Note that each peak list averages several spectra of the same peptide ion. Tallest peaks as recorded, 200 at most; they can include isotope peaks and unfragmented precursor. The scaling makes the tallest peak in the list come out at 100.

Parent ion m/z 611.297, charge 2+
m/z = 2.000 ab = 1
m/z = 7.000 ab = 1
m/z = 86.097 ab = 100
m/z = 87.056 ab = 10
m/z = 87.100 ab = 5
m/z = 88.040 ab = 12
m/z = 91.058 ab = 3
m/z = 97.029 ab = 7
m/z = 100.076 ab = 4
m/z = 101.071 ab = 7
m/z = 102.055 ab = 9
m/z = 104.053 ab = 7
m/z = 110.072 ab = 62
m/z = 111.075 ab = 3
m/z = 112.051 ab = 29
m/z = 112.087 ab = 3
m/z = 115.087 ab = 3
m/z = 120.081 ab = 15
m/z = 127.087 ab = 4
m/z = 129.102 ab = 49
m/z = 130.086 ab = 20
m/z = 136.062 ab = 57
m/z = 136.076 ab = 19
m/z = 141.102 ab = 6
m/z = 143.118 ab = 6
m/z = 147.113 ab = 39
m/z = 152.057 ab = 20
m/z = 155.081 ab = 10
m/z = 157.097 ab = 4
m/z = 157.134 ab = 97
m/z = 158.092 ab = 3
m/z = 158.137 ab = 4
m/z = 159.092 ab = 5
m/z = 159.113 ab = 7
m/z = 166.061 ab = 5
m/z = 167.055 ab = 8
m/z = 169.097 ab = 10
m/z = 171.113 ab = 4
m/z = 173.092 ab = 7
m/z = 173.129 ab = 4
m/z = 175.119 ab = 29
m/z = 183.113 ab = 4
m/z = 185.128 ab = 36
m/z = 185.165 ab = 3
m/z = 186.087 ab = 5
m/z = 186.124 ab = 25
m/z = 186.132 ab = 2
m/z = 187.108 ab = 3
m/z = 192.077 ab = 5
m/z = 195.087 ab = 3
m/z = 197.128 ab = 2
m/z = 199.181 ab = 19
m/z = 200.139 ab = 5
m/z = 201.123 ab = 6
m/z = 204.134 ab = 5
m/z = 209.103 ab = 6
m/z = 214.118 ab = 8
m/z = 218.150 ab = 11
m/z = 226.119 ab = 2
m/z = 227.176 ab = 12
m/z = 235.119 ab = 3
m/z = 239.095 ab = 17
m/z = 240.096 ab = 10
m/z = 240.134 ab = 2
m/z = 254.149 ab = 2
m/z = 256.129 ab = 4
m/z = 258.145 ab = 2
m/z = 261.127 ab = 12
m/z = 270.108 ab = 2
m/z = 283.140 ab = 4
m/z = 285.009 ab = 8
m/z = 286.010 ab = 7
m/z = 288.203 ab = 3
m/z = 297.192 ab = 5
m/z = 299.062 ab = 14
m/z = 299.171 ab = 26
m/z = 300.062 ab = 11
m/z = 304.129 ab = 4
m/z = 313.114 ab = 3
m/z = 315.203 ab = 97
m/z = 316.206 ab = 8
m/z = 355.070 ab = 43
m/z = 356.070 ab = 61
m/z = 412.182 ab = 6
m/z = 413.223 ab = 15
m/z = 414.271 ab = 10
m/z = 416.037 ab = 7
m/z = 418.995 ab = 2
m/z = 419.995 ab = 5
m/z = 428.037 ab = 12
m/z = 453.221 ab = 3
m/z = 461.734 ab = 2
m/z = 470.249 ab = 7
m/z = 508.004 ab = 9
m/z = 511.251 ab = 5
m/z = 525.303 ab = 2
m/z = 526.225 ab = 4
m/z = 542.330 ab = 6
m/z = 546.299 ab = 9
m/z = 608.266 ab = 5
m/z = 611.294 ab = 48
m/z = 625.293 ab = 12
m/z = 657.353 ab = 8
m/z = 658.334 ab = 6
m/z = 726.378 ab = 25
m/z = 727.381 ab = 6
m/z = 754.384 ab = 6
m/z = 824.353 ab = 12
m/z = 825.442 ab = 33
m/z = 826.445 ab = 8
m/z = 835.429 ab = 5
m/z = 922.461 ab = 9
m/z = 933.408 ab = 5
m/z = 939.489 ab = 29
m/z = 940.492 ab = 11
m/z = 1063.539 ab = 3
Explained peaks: imm L/I 86.097, imm N 87.056, imm L/I isotope 87.100, imm D 88.040, imm Q 101.071, y1-H2O 129.102, y1-NH3 130.086, internal PA-CO 141.102, y1 147.113, a2 157.134, a2 isotope 158.137, internal PA 169.097, b2 185.128, internal NV-CO 186.124, internal VP 197.128, y2-H2O 200.139, y2-NH3 201.123, internal NV 214.118, y2 218.150, y3-H2O 297.192, b3 299.171, y3 315.203, y3 isotope 316.206, y8-H3PO4++ 413.223, y4 414.271, y9-H3PO4++ 470.249, y5-NH3 525.303, y5 542.330, prec++ 611.294, y6 657.353, y7-H3PO4 726.378, y7-H3PO4 isotope 727.381, y7 824.353, y8-H3PO4 825.442, y8-H3PO4 isotope 826.445, y9-H3PO4 939.489, y9-H3PO4 isotope 940.492
Candidate sequences:
#1 AINVS[Phospho]DQVPAK: 99%
Chemical formula: C49H85N14O20P | Calculated monoisotopic mass: 1220.5802 Da | Organism: Escherichia coli

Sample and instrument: The sample material stems from Escherichia coli. Note that fragmentation was by HCD.